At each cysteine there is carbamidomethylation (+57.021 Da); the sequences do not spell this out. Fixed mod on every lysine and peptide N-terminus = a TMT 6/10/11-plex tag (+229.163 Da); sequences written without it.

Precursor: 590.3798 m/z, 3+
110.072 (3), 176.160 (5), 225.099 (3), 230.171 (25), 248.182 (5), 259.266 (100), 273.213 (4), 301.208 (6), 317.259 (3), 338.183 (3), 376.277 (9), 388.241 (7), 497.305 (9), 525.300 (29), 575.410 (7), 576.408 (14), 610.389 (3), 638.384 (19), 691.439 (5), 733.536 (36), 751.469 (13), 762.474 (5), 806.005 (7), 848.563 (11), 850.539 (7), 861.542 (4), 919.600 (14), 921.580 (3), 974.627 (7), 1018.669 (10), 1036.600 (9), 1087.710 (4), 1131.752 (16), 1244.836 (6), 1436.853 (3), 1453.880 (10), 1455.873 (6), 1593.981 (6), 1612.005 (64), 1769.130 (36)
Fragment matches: y1 at 376.277 | y2 at 733.536 | y3 at 848.563 | y4 at 919.600 | y5 at 1018.669 | y6 at 1131.752 | y7 at 1244.836 | b1 at 301.208 | b2 at 388.241 | b3 at 525.300 | b4 at 638.384 | b5 at 751.469 | b6 at 850.539 | b7 at 921.580 | b8 at 1036.600 | a1 at 273.213 | a3 at 497.305 | a4 at 610.389 | parent at 1769.130 | int SH at 225.099 | int SHI at 338.183 | immonium H at 110.072 | whole tag at 230.171
Proposed sequence: ASHILVADKK
Estimated confidence: almost certain, 99%
Alternative assignments: none close
PTMs: only the fixed ones
Theoretical neutral mass: 1768.1179 Da
Precursor mass error: -0.2 ppm
Explained intensity: 52%
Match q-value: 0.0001
Precursor neutral mass: 1768.118 Da
Order not shown by the fragments: none

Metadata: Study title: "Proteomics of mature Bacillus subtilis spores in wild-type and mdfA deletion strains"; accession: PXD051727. The material is from Bacillus subtilis PY79. Protease for the digest: trypsin. Mass spectrometer used: Orbitrap Fusion.